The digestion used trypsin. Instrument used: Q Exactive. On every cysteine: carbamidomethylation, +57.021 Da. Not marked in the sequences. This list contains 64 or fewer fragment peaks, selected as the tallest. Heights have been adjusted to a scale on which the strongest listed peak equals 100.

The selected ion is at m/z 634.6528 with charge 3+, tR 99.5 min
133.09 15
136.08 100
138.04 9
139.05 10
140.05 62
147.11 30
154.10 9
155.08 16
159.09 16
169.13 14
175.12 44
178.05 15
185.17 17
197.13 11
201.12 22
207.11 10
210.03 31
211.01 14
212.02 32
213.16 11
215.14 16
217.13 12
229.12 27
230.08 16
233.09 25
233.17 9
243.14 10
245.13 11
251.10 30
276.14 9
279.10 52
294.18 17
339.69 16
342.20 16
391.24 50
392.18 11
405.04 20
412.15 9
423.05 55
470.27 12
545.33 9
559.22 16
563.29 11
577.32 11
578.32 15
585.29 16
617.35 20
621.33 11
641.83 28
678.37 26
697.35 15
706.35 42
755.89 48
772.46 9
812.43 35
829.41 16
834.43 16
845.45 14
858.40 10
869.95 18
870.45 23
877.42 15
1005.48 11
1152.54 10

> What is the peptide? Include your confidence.
1. YDIVELFQTDEAFRR (confidence 0.99)

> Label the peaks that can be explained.
- 136.08: imm Y
- 279.10: b2
- 755.89: y12^2
- 175.12: y1
- 706.35: y11^2
- 812.43: y13^2
- 251.10: a2
- 641.83: y10^2
- 678.37: y5
- 870.45: y14^2 M+1
- 869.95: y14^2
- 339.69: y5^2
- 342.20: int IVE
- 585.29: y9^2
- 877.42: y7-NH3
- 697.35: y11-H2O^2
- 392.18: b3
- 1005.48: y8-NH3
- 1152.54: y9-NH3

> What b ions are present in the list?
b2 and b3.

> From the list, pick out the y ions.
y1, y5, y9, y10, y11, y12, y13 and y14.